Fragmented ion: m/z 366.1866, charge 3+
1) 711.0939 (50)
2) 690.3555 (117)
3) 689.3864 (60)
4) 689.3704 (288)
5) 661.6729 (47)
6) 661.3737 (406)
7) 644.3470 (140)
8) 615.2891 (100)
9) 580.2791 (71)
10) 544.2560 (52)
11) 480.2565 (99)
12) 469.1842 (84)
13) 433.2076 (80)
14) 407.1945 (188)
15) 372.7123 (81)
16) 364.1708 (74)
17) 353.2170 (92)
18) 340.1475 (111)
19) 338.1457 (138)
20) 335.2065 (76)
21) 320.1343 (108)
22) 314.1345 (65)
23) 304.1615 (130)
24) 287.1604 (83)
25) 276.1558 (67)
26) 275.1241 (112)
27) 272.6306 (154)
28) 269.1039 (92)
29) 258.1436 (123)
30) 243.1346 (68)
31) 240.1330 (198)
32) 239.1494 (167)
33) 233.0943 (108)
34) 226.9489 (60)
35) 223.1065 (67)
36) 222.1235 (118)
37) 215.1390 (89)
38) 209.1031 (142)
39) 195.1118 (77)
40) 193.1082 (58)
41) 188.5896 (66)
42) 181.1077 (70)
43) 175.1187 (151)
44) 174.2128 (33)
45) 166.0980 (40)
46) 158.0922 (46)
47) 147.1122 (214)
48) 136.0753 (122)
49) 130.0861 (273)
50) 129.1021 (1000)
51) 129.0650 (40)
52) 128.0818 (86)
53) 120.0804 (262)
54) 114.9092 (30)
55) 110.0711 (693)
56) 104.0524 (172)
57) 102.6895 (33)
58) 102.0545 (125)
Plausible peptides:
1. (-17.03)-QKLEAHMEK (99%)
PTMs: cyclisation to pyroglutamate on the N-terminus | Formula: C47H77N13O15S | Theoretical neutral mass: 1095.5383 Da | Precursor mass error: -0.3 ppm | Backbone bonds with an ion: 7 of 8 | Precursor neutral mass: 1095.538 Da | Residues whose order the peaks leave open: Q1-K2
Fragment matches: 147.1122 y1, 276.1558 y2, 407.1945 y3, 544.2560 y4, 272.6306 y4^2+, 615.2891 y5, 240.1330 b2, 353.2170 b3, 690.3555 b6, 129.1021 y1-H2O, 130.0861 y1-NH3, 258.1436 y2-H2O, 222.1235 b2-H2O, 223.1065 b2-NH3, 335.2065 b3-H2O, 320.1343 EAH-H2O internal, 338.1457 EAH internal, 469.1842 EAHM internal, 102.0545 immonium E, 104.0524 immonium M, 110.0711 immonium H

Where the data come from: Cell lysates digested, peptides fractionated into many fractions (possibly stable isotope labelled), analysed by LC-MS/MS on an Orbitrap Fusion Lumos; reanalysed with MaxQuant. Sample details: material: cells. Digestion enzyme: trypsin. Run on Orbitrap Fusion Lumos.